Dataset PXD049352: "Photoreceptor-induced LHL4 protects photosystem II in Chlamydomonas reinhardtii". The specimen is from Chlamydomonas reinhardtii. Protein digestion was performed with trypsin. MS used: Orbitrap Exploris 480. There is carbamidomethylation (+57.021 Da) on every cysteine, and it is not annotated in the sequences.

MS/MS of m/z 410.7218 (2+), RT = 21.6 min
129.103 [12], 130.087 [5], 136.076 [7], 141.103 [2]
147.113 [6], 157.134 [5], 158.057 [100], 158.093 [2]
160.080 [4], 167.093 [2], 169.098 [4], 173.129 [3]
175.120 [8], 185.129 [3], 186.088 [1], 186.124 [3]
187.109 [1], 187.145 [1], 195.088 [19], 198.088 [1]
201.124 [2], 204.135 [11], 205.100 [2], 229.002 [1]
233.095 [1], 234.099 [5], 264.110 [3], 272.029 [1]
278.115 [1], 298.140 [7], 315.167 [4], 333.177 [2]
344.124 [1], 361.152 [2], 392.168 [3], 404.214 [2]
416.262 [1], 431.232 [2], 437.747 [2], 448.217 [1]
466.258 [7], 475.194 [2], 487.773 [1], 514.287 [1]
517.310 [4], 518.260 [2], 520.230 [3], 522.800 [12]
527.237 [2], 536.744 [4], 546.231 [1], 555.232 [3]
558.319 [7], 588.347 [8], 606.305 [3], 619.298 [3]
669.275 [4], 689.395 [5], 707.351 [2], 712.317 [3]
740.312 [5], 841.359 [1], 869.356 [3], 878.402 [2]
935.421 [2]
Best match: MTATAVAR
Confidence in the match: 85%
Modifications: none; Molecular formula: C33H61N11O11S; Theoretical neutral mass: 819.4273 Da; Intensity explained: 9%; Backbone bonds with an ion: 5 of 7; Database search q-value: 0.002; Source protein: galactinol--sucrose galactosyltransferase (CHLRE_16g666334v5, A0A2K3CTW5); Protein positions: 824-831; Measured neutral mass: 819.429 Da
Interpreted peaks: 175.120 (y1), 416.262 (y4), 517.310 (y5), 588.347 (y6), 689.395 (y7), 233.095 (b2), 158.093 (y1-NH3), 205.100 (a2)